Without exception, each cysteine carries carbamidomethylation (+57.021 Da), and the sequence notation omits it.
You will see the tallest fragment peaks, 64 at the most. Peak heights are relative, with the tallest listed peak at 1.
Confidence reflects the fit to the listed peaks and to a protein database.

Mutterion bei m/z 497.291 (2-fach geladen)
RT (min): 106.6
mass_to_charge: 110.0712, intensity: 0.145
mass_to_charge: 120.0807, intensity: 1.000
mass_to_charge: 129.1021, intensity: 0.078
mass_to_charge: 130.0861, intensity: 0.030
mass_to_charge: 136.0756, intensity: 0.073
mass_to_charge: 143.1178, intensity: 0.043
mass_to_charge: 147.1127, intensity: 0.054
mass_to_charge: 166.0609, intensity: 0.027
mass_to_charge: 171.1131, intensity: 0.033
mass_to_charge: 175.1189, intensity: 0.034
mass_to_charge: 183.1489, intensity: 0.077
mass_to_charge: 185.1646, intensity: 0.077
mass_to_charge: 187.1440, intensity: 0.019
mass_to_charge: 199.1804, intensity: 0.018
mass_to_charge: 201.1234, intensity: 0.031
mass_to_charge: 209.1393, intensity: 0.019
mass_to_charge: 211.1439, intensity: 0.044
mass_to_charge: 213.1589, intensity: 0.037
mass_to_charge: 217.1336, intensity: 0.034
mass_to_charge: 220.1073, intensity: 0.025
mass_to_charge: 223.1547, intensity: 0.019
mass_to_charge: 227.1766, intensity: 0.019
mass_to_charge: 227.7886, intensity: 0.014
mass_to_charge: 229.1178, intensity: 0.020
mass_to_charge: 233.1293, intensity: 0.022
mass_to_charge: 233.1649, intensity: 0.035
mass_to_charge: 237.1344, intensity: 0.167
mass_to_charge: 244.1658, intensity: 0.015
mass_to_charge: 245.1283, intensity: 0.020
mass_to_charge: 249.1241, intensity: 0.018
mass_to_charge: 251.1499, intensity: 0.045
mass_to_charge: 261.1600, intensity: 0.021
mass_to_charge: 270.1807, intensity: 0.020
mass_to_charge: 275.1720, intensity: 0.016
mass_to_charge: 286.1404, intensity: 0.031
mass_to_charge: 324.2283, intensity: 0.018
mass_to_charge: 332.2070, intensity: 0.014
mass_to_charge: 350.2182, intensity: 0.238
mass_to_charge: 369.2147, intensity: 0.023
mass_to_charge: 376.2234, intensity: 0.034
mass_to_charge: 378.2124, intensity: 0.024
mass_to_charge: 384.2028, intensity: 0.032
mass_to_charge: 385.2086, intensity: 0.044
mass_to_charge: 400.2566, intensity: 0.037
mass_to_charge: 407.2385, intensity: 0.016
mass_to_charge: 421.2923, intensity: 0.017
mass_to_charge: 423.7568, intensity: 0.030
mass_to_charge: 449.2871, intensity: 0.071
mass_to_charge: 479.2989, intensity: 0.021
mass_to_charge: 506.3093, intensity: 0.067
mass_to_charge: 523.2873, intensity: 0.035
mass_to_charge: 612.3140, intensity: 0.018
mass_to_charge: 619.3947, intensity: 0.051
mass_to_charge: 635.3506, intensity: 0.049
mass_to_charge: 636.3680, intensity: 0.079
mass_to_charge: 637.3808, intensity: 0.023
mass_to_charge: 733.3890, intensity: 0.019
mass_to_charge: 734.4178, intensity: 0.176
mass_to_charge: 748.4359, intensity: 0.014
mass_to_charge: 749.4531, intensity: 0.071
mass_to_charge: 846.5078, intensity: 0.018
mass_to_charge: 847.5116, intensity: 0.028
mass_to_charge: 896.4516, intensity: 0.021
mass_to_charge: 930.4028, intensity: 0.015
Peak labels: 120.0807 = Imm-F; 636.3680 = y(5); 129.1021 = y(1)-H2O; 749.4531 = y(6); 147.1127 = y(1); 523.2873 = y(4); 376.2234 = y(3); 217.1336 = a(2); 423.7568 = y(7)²⁺; 130.0861 = y(1)-NH3; 245.1283 = b(2); 324.2283 = PLL internal; 846.5078 = y(7); 275.1720 = y(2)
Leading candidate: FPLLFTQK (0.99)
Modified residues: none
Elemental formula: C50H76N10O11
Theoretical neutral mass: 992.5695 Da
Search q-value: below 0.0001
Protein: Eukaryotic translation initiation factor 2-alpha kinase 3 (Eif2ak3, Q9Z2B5)
Position in protein: 1037-1044
Protein's organism: Mus musculus
Order not shown by the fragments: none

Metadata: Species: Mus musculus. FASP digestion (TCEP reduction, iodoacetamide alkylation, trypsin/LysC), C18 StageTip desalting; nanoLC on 50 cm C18 column, 150 min gradient, Orbitrap Exploris 480, data-dependent HCD acquisition, label-free quantification. Protein cleavage by trypsin. Instrument: Orbitrap Exploris 480, HCD.